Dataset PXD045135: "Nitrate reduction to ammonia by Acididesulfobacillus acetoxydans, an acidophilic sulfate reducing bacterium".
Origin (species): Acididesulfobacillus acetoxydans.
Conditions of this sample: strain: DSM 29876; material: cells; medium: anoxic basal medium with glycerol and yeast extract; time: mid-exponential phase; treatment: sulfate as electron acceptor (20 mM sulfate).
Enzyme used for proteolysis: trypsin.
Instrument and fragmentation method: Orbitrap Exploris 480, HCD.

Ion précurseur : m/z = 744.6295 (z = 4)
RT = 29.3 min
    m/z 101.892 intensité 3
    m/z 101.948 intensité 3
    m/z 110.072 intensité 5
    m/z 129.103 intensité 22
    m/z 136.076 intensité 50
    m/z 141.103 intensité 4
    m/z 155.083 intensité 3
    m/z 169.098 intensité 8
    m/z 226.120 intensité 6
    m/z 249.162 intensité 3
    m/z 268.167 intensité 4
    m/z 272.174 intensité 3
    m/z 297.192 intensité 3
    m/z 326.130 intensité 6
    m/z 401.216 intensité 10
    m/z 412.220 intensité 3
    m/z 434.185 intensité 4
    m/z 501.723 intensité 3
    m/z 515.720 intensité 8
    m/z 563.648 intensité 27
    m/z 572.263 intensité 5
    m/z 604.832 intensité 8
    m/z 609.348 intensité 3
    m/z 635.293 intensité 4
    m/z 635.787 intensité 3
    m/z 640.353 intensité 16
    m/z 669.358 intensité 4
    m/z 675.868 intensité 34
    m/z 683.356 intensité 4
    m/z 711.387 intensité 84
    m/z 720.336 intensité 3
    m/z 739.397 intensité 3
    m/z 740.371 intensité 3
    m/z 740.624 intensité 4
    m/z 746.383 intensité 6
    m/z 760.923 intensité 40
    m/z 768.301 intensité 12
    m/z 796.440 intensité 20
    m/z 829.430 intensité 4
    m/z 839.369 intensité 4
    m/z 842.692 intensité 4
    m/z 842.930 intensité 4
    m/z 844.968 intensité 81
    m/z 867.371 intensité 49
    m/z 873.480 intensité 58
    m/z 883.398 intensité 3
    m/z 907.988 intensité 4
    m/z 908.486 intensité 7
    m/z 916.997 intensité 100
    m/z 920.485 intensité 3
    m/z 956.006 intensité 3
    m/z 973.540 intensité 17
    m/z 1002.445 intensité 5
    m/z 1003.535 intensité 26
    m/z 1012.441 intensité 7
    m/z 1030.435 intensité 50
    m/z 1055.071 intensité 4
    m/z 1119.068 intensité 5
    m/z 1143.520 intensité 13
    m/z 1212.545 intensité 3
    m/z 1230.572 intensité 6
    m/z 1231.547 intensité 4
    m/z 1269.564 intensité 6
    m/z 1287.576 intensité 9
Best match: MGHPESEVYLSGPAVAAASAVRGEISHPR
Confidence: 99%
Other possibilities: nothing close
Modified residues: none
Molecular formula: C128H203N39O41S
Explained intensity: 83%
Source protein: 3-isopropylmalate dehydratase large subunit (leuC, A0A8S0XXE3)
Precursor neutral mass: 2974.489 Da
Fragment annotation:
- imm(H), 110.072
- imm(Y), 136.076
- internal-PA-CO, 141.103
- internal-GP, 155.083
- internal-PA, 169.098
- internal-GPA, 226.120
- internal-PAV, 268.167
- y2, 272.174
- b3, 326.130
- b8++, 434.185
- b9++, 515.720
- y17+++, 563.648
- b10++, 572.263
- y11++, 604.832
- y5, 609.348
- y12++, 640.353
- y13++, 675.868
- y14++, 711.387
- p-NH3++++, 740.371
- p-NH3++++ isotope, 740.624
- y15++, 760.923
- b7, 768.301
- y16++, 796.440
- y17++, 844.968
- b8, 867.371
- y18++, 873.480
- y19-H2O++, 907.988
- y19-NH3++, 908.486
- y19++, 916.997
- y20++, 973.540
- a9, 1002.445
- b9, 1030.435
- y21++, 1055.071
- b10, 1143.520
- b11-H2O, 1212.545
- b12-H2O, 1269.564
- b12, 1287.576
Another precursor seems to contribute: VKPVRPVGLFKEYFGDPER, charge 3, m/z 745.08; its peaks: y3 401.216, y6 720.336, y7 883.398, y8 1012.441